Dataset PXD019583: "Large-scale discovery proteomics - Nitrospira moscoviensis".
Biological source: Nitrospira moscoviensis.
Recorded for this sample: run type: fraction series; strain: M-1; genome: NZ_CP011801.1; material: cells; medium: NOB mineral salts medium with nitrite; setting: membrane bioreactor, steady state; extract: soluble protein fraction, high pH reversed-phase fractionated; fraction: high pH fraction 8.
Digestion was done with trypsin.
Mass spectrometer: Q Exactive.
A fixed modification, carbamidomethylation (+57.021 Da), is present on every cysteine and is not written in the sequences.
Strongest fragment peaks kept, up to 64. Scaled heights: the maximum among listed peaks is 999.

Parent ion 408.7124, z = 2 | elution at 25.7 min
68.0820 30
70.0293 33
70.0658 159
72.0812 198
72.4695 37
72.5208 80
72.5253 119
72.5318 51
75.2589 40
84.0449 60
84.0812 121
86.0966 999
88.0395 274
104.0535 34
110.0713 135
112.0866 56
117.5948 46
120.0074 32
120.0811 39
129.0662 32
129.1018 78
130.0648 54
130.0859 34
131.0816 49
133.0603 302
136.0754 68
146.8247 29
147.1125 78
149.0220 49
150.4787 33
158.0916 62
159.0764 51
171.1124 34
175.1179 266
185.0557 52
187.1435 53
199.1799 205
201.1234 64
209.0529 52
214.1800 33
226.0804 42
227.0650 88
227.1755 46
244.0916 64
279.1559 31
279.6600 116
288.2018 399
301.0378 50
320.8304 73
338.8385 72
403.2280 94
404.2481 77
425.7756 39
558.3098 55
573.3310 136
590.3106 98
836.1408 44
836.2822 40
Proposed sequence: QDGIDIR
Confidence: 50%
Not ruled out: DQGIDLR (prob. 45%)
Different peptides fit this precursor.
Interpreted peaks, assuming the first: Imm-Q-NH3 = 84.0449; Imm-L/I = 86.0966; Imm-D = 88.0395; Imm-R-NH3 = 112.0866; y1-NH3 = 158.0916; y1 = 175.1179; b2-H2O = 226.0804; b2-NH3 = 227.0650; b2 = 244.0916; y2 = 288.2018; y3 = 403.2280; y5 = 573.3310